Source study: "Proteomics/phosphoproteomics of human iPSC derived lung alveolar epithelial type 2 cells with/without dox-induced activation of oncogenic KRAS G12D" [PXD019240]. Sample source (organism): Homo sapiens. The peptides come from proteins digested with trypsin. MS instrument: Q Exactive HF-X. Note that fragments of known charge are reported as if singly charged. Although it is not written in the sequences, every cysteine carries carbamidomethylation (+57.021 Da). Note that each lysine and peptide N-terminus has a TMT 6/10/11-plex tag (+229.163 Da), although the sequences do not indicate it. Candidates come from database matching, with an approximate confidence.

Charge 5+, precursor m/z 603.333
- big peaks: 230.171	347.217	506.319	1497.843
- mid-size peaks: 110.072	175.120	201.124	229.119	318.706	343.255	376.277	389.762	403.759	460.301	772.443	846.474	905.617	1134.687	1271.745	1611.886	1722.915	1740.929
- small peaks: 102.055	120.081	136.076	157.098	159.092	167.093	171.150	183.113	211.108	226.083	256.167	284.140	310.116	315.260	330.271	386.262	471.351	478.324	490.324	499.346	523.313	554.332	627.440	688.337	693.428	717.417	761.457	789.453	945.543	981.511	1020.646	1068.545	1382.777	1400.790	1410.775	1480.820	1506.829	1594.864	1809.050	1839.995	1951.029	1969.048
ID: LYPWGVVEVENPEHNDFLKLR (99%)
Molecular formula: C135[13C]8H216N32[15N]2O37
Share of listed intensity explained: 70%
Backbone bonds with an ion: 16 of 20
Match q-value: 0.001
Protein: Septin-2 (SEPTIN2, Q15019)
Protein positions: 257-277
Species: Homo sapiens
Observed mass: 3011.629 Da
Peaks accounted for: 506.319 -> b2, 1497.843 -> y10, 230.171 -> tag ion, 1271.745 -> y8, 846.474 -> b5, 343.255 -> b1, 201.124 -> internal VE-CO, 229.119 -> internal VE, 905.617 -> y5, 1611.886 -> y11, 1740.929 -> y12, 1134.687 -> y7, 110.072 -> immonium H, 175.120 -> y1, 1722.915 -> y12-H2O, 120.081 -> immonium F, 136.076 -> immonium Y, 761.457 -> a4, 1400.790 -> y9, 159.092 -> immonium W, 102.055 -> immonium E, 157.098 -> internal GV, 315.260 -> a1, 478.324 -> a2, 1839.995 -> y13, 1594.864 -> b12-H2O, 284.140 -> internal PW, 471.351 -> internal LK, 1951.029 -> y14-H2O, 789.453 -> b4, 945.543 -> b6, 1480.820 -> y10-NH3, 211.108 -> internal VE-H2O, 1020.646 -> y6, 1382.777 -> y9-H2O, 1410.775 -> b20-H2O 2+, 1969.048 -> y14, 1506.829 -> precursor 2+, 256.167 -> internal GVV